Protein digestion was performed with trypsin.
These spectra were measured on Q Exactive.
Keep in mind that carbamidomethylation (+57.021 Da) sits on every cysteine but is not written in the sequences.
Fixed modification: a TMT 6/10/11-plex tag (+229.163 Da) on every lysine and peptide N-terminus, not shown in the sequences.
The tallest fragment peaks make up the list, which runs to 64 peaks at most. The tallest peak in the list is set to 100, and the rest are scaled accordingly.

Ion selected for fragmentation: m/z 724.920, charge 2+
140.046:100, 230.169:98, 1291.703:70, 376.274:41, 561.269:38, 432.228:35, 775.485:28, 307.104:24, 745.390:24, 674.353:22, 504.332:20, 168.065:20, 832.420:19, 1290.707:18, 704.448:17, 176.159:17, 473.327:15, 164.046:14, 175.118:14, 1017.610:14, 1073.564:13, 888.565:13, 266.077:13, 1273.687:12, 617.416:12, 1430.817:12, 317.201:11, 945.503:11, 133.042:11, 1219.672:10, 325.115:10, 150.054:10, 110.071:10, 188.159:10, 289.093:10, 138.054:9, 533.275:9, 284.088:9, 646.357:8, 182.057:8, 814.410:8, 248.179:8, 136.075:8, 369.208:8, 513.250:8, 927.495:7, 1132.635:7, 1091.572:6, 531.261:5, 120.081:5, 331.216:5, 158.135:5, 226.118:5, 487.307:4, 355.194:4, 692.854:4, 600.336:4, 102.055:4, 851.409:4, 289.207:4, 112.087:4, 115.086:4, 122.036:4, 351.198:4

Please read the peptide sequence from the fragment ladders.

The precursor ion (m/z 724.920, charge 2+) has a neutral mass of 1447.825 Da.

From the C-terminus, the y series, with water plus one proton (19.018) as its origin:
y1 376.274: +357.256 = K(+229.16)
y2 504.332: +128.058 = Q
y3 617.416: +113.084 = L/I
y4 704.448: +87.032 = S
y5 775.485: +71.037 = A
y6 888.565: +113.080 = L/I
y7 1017.610: +129.045 = E
y8 1132.635: +115.025 = D
Subtracting the last y ion from MH+: 316.20 = S with the terminal +229.16

We read the b series from the N-terminus, starting from a proton (1.007):
b1 317.201: +316.194 = S with the terminal +229.16
b2 432.228: +115.027 = D
b3 561.269: +129.041 = E
b4 674.353: +113.084 = L/I
b5 745.390: +71.037 = A
b6 832.420: +87.030 = S
b7 945.503: +113.083 = L/I
b8 1073.564: +128.061 = Q
From the final b ion to the whole peptide (MH+ minus water): 357.26 = K(+229.16)

The matched peptide is SDEIASLQK, calculated mass 1447.829 Da. The masses do not tell L from I, so that choice is not read from the ladders.

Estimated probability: 99%
Interpreted peaks: {"102.055": "E immonium", "230.169": "whole tag", "289.207": "a1", "317.201": "b1", "376.274": "y1", "432.228": "b2", "487.307": "y2-NH3", "504.332": "y2", "533.275": "a3", "561.269": "b3", "617.416": "y3", "646.357": "a4", "674.353": "b4", "704.448": "y4", "745.390": "b5", "775.485": "y5", "814.410": "b6-H2O", "832.420": "b6", "888.565": "y6", "927.495": "b7-H2O", "945.503": "b7", "1017.610": "y7", "1073.564": "b8", "1132.635": "y8"}